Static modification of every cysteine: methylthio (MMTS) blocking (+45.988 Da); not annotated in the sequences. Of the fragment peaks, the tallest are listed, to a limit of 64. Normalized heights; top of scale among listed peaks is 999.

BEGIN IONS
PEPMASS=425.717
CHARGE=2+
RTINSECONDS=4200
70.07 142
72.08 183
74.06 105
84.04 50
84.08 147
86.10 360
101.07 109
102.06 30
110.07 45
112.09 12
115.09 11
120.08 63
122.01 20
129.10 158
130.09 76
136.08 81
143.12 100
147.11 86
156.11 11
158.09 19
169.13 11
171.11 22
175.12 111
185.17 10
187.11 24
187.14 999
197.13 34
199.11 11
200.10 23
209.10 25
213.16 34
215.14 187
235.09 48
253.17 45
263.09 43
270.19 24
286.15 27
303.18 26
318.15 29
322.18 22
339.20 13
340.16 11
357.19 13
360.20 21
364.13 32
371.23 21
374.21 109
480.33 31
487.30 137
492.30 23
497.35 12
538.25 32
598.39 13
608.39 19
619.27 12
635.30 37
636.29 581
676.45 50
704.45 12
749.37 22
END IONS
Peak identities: 175.12 y1, 303.18 y2, 374.21 y3, 487.30 y4, 636.29 y5, 749.37 y6, 215.14 b2, 364.13 b3, 158.09 y1-NH3, 286.15 y2-NH3, 357.19 y3-NH3, 619.27 y5-NH3, 197.13 b2-H2O, 74.06 a1, 187.14 a2, 200.10 internal AQ, 235.09 internal LC-CO, 263.09 internal LC, 84.04 imm Q-NH3, 86.10 imm L/I, 101.07 imm Q, 112.09 imm R-NH3
Best hit: TLCLAQR
Certainty: tentative
Alternative assignments: TLCIAQR - tentative
Measured neutral mass: 849.419 Da

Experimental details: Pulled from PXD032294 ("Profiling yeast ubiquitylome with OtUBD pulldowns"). The analysed material came from Saccharomyces cerevisiae. The sample: material: whole cell lysate, affinity pulldown eluate; medium: YPD; time: mid-exponential phase. Digestion was done with trypsin. Acquisition instrument: Q Exactive.